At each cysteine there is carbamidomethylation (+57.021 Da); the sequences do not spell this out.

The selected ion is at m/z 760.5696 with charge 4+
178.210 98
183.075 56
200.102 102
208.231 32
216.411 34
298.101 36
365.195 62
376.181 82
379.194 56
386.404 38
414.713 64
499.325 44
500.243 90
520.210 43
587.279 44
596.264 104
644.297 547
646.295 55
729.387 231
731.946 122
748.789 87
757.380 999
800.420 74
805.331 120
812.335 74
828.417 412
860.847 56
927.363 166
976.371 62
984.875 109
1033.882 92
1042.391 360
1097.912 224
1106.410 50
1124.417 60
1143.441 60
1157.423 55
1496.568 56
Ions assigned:
y3 +KND: 376.18
y5 +GY: 596.26
y7 +TD: 812.34
y8 +D: 927.36
y9 +N[Deamidated]: 1042.39
y10 +T: 1143.44
y13 +SEH: 1496.57
y13^2: 748.79
y14^2 +L: 805.33
y17^2 +DDE: 984.88
y19^2 +QD: 1106.41
b4: 500.24
b5 +S: 587.28
b6 +G: 644.30
b7 +L: 757.38
b7^2: 379.19
b8 +A: 828.42
b8^2: 414.71
y15-H2O^2: 860.85
y17-NH3^2: 976.37
y18-NH3^2: 1033.88
y19-NH3^2: 1097.91
a7: 729.39
a8: 800.42
int. AQ: 200.10
Top candidate: DRIDSGLAQDDDELSEHTN[Deamidated]DTDGYKND, good
PTMs: deamidation on N19
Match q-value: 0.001
Protein match: Preprotein translocase, YajC subunit (yajC, A0QWJ1)
Location: 81-107

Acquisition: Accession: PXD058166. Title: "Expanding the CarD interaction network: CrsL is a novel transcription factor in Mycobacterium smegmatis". Species: Mycolicibacterium smegmatis. Sample details: material: cells; genotype: CarD-FLAG; treatment: anhydrotetracycline induction; dose: 1 ng/mL anhydrotetracycline; time: stationary phase (24 h); medium: Middlebrook 7H9 with 0.2% glycerol and 0.05% Tween 80; extract: anti-FLAG immunoprecipitation eluate. For digestion, trypsin was used. Run on Orbitrap Fusion Lumos, fragmented with HCD.